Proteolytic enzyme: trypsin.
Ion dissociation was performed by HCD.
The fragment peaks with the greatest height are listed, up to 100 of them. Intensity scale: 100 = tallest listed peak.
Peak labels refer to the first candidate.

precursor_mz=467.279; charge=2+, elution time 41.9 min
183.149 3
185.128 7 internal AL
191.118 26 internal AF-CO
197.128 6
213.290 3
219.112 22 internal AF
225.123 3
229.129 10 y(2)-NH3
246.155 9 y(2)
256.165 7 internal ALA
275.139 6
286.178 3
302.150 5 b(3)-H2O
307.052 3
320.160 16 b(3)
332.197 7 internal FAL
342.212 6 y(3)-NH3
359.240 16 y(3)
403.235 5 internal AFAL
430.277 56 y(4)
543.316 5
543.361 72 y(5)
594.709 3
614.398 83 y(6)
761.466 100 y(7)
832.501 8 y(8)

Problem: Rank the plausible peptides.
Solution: TAFALALAR (99%)

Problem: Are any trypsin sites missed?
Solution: No site was missed.

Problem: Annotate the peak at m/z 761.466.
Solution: Peak at m/z 761.466, assigned y(7): the last 7 residues (FALALAR), charge 1+.

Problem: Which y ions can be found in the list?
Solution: y2, y3, y4, y5, y6, y7 and y8.

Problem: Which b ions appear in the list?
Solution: b3.